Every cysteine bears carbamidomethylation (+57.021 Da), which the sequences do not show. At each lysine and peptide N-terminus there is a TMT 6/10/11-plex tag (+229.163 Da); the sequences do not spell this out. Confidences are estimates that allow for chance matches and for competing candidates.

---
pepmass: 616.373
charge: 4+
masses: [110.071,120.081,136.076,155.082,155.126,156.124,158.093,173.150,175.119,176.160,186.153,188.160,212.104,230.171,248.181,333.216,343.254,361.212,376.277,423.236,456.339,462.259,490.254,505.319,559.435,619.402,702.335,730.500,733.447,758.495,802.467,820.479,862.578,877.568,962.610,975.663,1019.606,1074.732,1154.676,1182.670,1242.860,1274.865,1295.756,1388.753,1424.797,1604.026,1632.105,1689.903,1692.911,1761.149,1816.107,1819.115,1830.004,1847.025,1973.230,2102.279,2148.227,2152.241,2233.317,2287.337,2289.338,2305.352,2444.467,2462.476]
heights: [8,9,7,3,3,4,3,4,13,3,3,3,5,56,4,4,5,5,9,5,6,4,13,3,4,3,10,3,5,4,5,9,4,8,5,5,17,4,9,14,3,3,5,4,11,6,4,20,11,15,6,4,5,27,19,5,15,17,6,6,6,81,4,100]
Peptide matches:
  MEPDETVKVLKEK (firm)
Modified residues: only the fixed ones | Molecular formula: C99[13C]16H196N20[15N]4O31S | Matched intensity: 39% | Cleavages seen: 9 of 12 | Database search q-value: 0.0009 | Organism: Homo sapiens | Neutral mass: 2461.463 Da
Fragment annotation: cleaved tag = 230.171, a1 = 333.216, b1 = 361.212, y1 = 376.277, a2 = 462.259, b2 = 490.254, y2 = 505.319, b4 = 702.335, y3 = 862.578, y4 = 975.663, y5 = 1074.732, b8 = 1388.753, y8 = 1632.105, y9 = 1761.149, y11 = 1973.230, y12 = 2102.279, precursor = 2462.476

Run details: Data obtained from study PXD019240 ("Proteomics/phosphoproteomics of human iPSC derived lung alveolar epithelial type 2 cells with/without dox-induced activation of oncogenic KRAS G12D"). Organism(s): Homo sapiens. Enzymatic digestion was performed using trypsin. Instrument: Q Exactive HF-X. Peaks come from MaxQuant's processed lists, in which most multiply charged fragments are given as 1+.